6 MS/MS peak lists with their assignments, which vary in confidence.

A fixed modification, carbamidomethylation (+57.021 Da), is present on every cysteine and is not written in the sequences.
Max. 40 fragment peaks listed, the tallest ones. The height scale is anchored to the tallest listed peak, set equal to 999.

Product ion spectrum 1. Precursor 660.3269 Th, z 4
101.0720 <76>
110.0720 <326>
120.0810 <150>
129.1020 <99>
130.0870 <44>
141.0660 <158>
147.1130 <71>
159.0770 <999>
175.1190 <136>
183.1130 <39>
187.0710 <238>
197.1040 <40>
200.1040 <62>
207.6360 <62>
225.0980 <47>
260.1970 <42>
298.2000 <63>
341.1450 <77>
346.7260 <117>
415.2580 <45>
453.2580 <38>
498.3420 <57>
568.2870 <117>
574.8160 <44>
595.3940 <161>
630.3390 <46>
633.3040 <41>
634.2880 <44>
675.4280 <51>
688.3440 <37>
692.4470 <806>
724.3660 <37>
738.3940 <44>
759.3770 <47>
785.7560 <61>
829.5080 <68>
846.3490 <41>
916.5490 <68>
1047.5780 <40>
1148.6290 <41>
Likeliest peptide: DANGGRISPT(ph)LAQQTMSHPPPLLR via the M+1 peak
Est. probability: 0.90
Modifications: phosphorylation on T10
Molecular formula: C109H182N35O37PS
Calculated mass: 2636.2894 Da
Intensity explained: 75%
Order taken from the database: D1-A2, N3-L11, A12-Q14, P21-L23
Identified fragments: y1+ (175.12), y4+ (498.34), y5+ (595.39), y5++ (298.20), y6+ (692.45), y6++ (346.73), y7+ (829.51), y7++ (415.26), y8+ (916.55), y9+ (1047.58), y10+ (1148.63), y10++ (574.82), y13++ (738.39), b2+ (187.07), y6-NH3+ (675.43), y11-NH3++ (630.34), a2+ (159.08), internal SH-CO (197.10), internal AQ (200.10), internal SH (225.10), immonium Q (101.07), immonium H (110.07)

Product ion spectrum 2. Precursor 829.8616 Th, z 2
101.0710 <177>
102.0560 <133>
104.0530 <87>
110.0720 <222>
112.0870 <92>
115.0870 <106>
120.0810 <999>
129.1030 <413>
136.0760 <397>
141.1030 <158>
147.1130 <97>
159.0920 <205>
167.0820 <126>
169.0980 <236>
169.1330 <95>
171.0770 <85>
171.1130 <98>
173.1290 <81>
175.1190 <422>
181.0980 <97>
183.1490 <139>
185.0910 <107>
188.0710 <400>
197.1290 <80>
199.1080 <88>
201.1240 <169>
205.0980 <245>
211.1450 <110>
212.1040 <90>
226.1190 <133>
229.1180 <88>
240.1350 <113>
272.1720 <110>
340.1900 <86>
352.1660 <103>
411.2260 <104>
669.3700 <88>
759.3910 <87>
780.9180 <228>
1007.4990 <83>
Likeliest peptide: APLEAAGAVS(ph)EGSSFW
Est. probability: 0.30
Other contenders: APLEAAGAVSEGS(ph)SFW, 0.30; APLEAAGAVSEGSS(ph)FW, 0.25
Same sequence; the site is what is uncertain.
Protein match: Nuclear pore complex subunit Nup133 (NCU04007, Q7RZJ5)
Protein's organism: Neurospora crassa
Identified fragments, taking the likeliest candidate: y1+ (205.10), y2+ (352.17), b2+ (169.10), b4+ (411.23), a2+ (141.10), immonium E (102.06), immonium F (120.08), immonium W (159.09)

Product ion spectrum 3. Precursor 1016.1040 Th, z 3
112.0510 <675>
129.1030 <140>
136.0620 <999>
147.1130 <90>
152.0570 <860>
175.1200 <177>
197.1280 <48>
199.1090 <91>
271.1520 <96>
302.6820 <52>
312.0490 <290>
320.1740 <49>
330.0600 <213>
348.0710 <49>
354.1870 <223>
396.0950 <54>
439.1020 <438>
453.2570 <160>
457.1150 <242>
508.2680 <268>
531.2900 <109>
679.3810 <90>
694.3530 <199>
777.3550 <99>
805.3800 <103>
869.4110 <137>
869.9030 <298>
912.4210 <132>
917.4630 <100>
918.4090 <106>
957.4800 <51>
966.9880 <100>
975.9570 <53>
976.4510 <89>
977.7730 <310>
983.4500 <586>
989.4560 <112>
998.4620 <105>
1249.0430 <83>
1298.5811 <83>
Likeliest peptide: RNT(ph)VGTEEEPDESTAGYDEQARPTSAR
Est. probability: 0.80
Other contenders: RNTVGT(ph)EEEPDESTAGYDEQARPTSAR, 0.05
Same sequence; the site is what is uncertain.
Protein match: Histone acetyltransferase (hat-6, Q7S627)
Protein's organism: Neurospora crassa
Identified fragments, taking the likeliest candidate: y1+ (175.12), y5+ (531.29), y9++ (508.27), y15++ (805.38), y16++ (869.90), y18++ (975.96), b2+ (271.15), y17-H2O++ (918.41), b3-H3PO4+ (354.19), b4-H3PO4+ (453.26), b8-H3PO4+ (869.41), b9-H3PO4+ (998.46), prec-H3PO4+++ (983.45), y18++ iso1 (976.45)

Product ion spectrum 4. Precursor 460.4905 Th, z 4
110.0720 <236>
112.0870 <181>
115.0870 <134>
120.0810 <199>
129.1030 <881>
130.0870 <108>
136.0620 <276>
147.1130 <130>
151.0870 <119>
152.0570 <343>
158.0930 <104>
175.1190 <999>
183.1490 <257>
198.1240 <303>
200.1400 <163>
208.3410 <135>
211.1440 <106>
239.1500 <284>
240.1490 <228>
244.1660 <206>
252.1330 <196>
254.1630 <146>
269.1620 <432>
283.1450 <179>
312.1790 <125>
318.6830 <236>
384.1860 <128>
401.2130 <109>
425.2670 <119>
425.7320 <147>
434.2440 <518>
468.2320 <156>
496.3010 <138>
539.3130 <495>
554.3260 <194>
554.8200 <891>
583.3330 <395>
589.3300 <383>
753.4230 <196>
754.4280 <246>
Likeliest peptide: AGRNS(ph)PVPLPPRPASSR
Est. probability: 0.90
Modifications: phosphorylation on S5
Molecular formula: C75H128N27O25P
Calculated mass: 1837.9312 Da
Mass error: +0.9 ppm
Intensity explained: 26%
Protein match: Chromatin modification-related protein (NCU03461, Q7RWJ4)
Protein's organism: Neurospora crassa
Order taken from the database: A1-V7, P8-L9, P10-S16
Identified fragments: y1+ (175.12), y8++ (434.24), y10++ (539.31), y1-NH3+ (158.09), y8-NH3++ (425.73), b5-H3PO4+ (468.23), b6-H3PO4++ (283.15), immonium R-NH3 (112.09)

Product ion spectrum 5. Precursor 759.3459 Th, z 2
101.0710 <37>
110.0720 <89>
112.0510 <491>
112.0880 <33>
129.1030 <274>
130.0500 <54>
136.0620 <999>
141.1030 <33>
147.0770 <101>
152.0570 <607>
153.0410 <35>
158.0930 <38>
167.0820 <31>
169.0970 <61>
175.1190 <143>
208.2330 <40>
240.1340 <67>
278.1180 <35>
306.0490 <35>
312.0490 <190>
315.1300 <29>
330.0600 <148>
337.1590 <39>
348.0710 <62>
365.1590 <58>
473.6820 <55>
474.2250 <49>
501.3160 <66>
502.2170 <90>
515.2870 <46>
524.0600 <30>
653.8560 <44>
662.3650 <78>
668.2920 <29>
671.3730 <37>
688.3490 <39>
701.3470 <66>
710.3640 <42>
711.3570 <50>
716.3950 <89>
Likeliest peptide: KSSSGSTS(ph)PTTLER
Est. probability: 0.25
Other contenders: KSSSGST(ph)SPTTLER, 0.10; KSSSGS(ph)TSPTTLER, 0.10
Same sequence; the site is what is uncertain.
Identified fragments, taking the likeliest candidate: y1+ (175.12), y6+ (716.40), y1-NH3+ (158.09), prec-H3PO4++ (710.36), immonium R-NH3 (112.09)

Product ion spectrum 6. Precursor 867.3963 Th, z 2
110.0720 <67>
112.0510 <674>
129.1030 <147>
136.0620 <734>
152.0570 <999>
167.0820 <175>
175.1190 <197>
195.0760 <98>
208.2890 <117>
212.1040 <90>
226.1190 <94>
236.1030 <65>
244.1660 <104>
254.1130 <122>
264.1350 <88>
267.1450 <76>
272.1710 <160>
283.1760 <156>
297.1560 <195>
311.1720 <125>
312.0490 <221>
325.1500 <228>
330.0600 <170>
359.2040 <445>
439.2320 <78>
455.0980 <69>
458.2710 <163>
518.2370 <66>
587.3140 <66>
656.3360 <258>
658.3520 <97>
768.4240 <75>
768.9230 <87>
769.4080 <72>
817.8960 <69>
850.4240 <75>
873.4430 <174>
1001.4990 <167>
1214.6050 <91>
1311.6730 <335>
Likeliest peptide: SS(ph)PAPGGVQSQAEVPSR
Est. probability: 0.75
Other contenders: S(ph)SPAPGGVQSQAEVPSR, 0.25
Same sequence; the site is what is uncertain.
Protein match: PX domain-containing protein (NCU04585, Q1K654)
Protein's organism: Neurospora crassa
Identified fragments, taking the likeliest candidate: y1+ (175.12), y3+ (359.20), y4+ (458.27), y5+ (587.31), y6+ (658.35), y8+ (873.44), y9+ (1001.50), y12+ (1214.61), y13+ (1311.67), y13++ (656.34), b3-H3PO4+ (254.11), b4-H3PO4+ (325.15), internal PGG (212.10), internal APG (226.12), internal PGGV (311.17), internal PGGVQ (439.23)

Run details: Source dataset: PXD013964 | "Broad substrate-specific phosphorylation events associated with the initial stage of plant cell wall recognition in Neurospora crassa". Species: Neurospora crassa. Enzyme used for proteolysis: trypsin. Instrument of acquisition: Q Exactive.